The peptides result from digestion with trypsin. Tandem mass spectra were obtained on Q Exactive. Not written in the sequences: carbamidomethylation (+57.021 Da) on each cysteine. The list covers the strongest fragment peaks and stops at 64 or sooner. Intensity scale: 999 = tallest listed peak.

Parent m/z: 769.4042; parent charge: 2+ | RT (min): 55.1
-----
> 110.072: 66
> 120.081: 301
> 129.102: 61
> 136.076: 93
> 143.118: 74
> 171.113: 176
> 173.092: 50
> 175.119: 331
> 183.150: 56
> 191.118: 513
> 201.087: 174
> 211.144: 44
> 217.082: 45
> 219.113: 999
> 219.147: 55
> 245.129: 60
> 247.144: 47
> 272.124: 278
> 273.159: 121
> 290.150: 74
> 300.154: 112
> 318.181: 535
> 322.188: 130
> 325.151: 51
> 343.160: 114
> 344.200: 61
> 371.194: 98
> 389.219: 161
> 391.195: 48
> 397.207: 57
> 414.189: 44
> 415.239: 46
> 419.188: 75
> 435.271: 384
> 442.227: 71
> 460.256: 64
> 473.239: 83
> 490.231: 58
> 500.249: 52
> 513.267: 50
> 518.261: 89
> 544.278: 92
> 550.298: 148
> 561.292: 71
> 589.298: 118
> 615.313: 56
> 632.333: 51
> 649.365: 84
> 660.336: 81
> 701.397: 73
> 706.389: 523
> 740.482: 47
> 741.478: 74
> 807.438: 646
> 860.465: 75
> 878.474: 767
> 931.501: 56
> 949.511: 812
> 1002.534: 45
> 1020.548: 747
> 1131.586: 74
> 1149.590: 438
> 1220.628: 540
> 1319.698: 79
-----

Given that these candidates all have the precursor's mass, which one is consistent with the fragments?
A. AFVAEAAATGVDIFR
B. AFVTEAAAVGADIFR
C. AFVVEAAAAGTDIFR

A - AFVAEAAATGVDIFR. How many b and y ions match? 19 for A, 11 for B and 9 for C.

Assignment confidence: firm, 99%
Labelled peaks: {"y1": 175.119, "y2": 322.188, "y3": 435.271, "y4": 550.298, "y5": 649.365, "y6": 706.389, "y7": 807.438, "y8": 878.474, "y9": 949.511, "y10": 1020.548, "y11": 1149.590, "y12": 1220.628, "y13": 1319.698, "b2": 219.113, "b3": 318.181, "b4": 389.219, "b5": 518.261, "b6": 589.298, "b7": 660.336, "y8-18": 860.465, "y9-18": 931.501, "y10-18": 1002.534, "y11-18": 1131.586, "b5-18": 500.249, "a2": 191.118, "internal-VA-28": 143.118, "internal-VA": 171.113, "internal-AT": 173.092, "internal-AE": 201.087, "internal-FV": 247.144, "internal-AEA": 272.124, "internal-VAE": 300.154, "internal-AEAA": 343.160, "internal-VAEA": 371.194, "imm(F)": 120.081}